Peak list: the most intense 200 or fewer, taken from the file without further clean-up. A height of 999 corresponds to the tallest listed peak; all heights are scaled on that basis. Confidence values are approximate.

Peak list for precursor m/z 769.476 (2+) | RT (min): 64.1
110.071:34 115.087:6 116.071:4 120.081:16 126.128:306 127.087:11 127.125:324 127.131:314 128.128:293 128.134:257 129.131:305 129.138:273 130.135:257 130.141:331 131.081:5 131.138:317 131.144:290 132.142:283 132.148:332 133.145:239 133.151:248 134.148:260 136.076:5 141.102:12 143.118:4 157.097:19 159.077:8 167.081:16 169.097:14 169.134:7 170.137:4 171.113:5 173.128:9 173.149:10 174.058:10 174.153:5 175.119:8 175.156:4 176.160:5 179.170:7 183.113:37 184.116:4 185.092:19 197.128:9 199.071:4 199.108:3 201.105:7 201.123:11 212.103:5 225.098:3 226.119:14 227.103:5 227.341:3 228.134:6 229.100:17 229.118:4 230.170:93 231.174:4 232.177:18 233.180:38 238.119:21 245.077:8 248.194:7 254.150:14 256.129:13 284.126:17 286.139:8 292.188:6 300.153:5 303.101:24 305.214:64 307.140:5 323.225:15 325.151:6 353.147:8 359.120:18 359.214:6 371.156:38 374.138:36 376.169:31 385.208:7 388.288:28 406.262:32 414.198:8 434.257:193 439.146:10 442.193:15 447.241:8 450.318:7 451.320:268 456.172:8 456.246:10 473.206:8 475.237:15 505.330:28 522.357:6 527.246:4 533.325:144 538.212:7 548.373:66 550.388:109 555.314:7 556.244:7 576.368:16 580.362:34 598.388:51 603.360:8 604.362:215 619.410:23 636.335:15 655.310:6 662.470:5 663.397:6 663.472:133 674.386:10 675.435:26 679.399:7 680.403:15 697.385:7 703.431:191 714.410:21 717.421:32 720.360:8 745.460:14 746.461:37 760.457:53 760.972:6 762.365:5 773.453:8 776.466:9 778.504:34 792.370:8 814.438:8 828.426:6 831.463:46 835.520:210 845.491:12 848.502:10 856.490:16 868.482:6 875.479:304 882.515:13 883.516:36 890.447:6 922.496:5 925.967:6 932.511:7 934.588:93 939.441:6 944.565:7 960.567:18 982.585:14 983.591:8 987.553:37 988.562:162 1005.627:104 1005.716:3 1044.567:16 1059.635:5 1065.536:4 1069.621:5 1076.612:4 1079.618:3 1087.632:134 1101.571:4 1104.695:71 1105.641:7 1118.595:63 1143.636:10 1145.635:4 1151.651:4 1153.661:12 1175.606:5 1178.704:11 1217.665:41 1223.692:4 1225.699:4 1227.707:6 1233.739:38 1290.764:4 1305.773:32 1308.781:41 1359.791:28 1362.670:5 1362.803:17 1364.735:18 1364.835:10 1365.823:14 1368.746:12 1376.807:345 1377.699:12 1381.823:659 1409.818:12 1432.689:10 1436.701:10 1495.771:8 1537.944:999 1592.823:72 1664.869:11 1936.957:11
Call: [+304.2071]-EVAVGDIVK[+304.2071]
Match confidence: 99%
Explained intensity: 73% | Bonds covered: 8 of 8 | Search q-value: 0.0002 | Measured neutral mass: 1536.937 Da
Identified fragments: y1 451.320, y2 550.388, y3 663.472, y4 778.504, y5 835.520, y6 934.588, y7 1005.627, y8 1104.695, b1 434.257, b2 533.325, b3 604.362, b4 703.431, b5 760.457, b6 875.479, b7 988.562, b8 1087.632, b8-H2O 1069.621, a1 406.262, a2 505.330, a3 576.368, a4 675.435, a7 960.567, a8 1059.635, precursor 1537.944, int(VA-CO) 143.118, int(VG) 157.097, int(VA) 171.113, int(DI-CO) 201.123, int(AVG) 228.134, int(DI) 229.118, int(GDI) 286.139, int(VGDI) 385.208, cleaved tag 305.214, reporter 126.128, reporter 127.125, reporter 127.131, reporter 128.128, reporter 128.134, reporter 129.131, reporter 129.138, reporter 130.135, reporter 130.141, reporter 131.138, reporter 131.144, reporter 132.142, reporter 132.148, reporter 133.145, reporter 133.151, reporter 134.148

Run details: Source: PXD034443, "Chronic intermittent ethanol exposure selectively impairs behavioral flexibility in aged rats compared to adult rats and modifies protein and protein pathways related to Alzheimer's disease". The material is from Rattus norvegicus. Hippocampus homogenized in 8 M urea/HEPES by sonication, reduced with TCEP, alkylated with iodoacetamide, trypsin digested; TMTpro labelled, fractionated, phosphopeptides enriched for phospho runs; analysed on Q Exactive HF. Conditions of this sample: material: hippocampus; time: young adult (8 weeks old at start); tmt mix: ethanol gavage and water gavage rats; fraction: 23. Protease used: trypsin. Data were collected on Q Exactive HF.